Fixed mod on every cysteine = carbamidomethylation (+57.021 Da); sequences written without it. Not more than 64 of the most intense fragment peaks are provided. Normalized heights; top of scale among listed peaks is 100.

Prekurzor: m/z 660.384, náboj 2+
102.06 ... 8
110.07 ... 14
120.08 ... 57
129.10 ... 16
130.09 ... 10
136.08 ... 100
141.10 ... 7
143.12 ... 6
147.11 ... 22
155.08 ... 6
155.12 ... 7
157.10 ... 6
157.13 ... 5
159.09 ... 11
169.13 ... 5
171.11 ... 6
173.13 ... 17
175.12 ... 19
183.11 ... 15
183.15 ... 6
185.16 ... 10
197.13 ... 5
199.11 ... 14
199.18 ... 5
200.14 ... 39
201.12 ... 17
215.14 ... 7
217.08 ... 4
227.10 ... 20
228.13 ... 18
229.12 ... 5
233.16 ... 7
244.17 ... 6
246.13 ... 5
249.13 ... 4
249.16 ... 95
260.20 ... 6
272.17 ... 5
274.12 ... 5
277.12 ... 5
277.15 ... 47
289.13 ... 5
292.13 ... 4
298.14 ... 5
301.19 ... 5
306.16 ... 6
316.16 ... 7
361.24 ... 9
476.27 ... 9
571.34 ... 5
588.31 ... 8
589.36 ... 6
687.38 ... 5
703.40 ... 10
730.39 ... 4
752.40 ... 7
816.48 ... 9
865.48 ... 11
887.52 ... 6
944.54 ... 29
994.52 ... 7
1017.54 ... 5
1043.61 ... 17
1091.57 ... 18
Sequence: YLVGALNLDTLK - 0.99
Modifications: none
Formula: C61H102N14O18
Explained intensity: 57%
Cleavages seen: 10 of 11
Protein: Protein PAT1 homolog 1 (patr-1, Q20374)
Residues whose order the peaks leave open: Y1-L2
Identified fragments:
mz,ion
136.08,Imm-Y
249.16,a2
277.15,b2
200.14,internal LN-28
944.54,y9
147.11,y1
228.13,internal LN
1043.61,y10
201.12,internal LD-28
129.10,y1-18
130.09,y1-17
703.40,y6
361.24,y3
476.27,y4
816.48,y7
215.14,internal TL
157.10,internal VG
260.20,y2
887.52,y8
589.36,y5
229.12,internal LD
197.13,internal TL-18
571.34,y5-18
217.08,internal DT

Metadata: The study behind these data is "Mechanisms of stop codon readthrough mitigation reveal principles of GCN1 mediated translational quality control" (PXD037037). Organisms in this study: Caenorhabditis elegans and Homo sapiens. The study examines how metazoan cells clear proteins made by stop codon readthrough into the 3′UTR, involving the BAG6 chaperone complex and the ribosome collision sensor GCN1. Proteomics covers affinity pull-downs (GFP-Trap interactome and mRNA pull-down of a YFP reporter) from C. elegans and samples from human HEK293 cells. Enzyme: trypsin. For these measurements the instrument was Q Exactive HF and fragmentation was done by HCD.